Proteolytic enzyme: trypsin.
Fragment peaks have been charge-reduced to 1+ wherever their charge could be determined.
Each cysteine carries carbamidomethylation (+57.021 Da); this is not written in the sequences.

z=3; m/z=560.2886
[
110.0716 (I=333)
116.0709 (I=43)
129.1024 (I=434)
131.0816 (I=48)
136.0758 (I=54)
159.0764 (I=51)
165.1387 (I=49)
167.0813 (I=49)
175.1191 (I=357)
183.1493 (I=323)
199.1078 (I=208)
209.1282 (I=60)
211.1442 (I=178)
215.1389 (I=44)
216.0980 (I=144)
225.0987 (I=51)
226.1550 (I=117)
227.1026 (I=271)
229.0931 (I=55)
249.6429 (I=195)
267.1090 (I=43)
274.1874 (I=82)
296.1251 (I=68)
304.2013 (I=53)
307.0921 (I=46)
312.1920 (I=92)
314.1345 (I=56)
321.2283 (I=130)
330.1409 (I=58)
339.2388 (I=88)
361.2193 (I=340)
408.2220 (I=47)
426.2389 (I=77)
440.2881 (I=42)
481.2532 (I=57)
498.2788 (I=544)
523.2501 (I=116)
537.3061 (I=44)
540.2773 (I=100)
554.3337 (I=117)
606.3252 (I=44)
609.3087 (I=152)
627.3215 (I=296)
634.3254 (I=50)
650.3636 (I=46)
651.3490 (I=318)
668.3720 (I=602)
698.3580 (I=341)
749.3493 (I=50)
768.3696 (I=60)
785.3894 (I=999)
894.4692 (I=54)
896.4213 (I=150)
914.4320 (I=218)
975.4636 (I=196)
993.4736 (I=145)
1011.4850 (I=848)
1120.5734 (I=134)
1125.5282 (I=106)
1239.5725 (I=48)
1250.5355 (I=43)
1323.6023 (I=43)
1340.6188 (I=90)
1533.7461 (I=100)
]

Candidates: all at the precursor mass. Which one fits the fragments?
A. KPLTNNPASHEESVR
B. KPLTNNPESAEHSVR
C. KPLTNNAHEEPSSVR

Best fit: B

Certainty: very strong, 99%
Fragment assignments: y7+ = 785.3894, y9+ = 1011.4850, b6+ = 668.3720, y4+ = 498.2788, y1+ = 175.1191, y6+ = 698.3580, y3+ = 361.2193, Imm-H = 110.0716, int. PL-CO = 183.1493, b6-NH3+ = 651.3490, y5+ = 627.3215, int. PE = 227.1026, y8+ = 914.4320, int. PE-CO = 199.1078, y4++ = 249.6429, int. PL = 211.1442, y5-H2O+ = 609.3087, y8-H2O+ = 896.4213, y9-H2O+ = 993.4736, int. TN = 216.0980, b3-H2O+ = 321.2283, b2+ = 226.1550, b5+ = 554.3337, y10+ = 1125.5282, int. PLTNN = 540.2773, int. PLT = 312.1920, y12+ = 1340.6188, b3+ = 339.2388, y2+ = 274.1874, int. PES-H2O = 296.1251, y7-NH3+ = 768.3696, b2-NH3+ = 209.1282, int. TNN = 330.1409, y4-NH3+ = 481.2532, int. PES = 314.1345, int. NN = 229.0931, b8+ = 894.4692, int. HS = 225.0987, int. SA = 159.0764, y11+ = 1239.5725, int. SA-CO = 131.0816, b6-H2O+ = 650.3636, int. LT = 215.1389, b5-NH3+ = 537.3061, y12-NH3+ = 1323.6023, int. EH = 267.1090, b4+ = 440.2881